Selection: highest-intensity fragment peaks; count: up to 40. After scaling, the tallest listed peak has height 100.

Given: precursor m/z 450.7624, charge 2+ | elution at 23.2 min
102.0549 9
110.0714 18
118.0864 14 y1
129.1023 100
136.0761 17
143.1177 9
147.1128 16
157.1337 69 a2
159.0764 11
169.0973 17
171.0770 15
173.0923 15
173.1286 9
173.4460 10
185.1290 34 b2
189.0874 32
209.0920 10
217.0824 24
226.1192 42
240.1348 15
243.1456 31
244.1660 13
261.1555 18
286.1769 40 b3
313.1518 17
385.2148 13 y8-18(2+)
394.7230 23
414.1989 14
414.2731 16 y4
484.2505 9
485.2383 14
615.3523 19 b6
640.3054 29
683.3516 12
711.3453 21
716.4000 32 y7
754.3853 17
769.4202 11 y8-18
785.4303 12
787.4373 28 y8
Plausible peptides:
* IATSNKPAV (99%)
Theoretical neutral mass: 899.5076 Da | Error: +2.9 ppm | Intensity explained: 32% | Cleavages seen: 6 of 8 | Protein: BTB/POZ domain-containing adapter for CUL3-mediated RhoA degradation protein 3 (KCTD10, Q9H3F6) | Location: 153-161 | Observed mass: 899.510 Da | Stretches of unproven order: S4-N5, P7-A8

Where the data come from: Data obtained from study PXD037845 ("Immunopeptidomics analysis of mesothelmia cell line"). The biological material was derived from Homo sapiens. No protease digestion was performed before the peptides were measured. Measured on Orbitrap Fusion.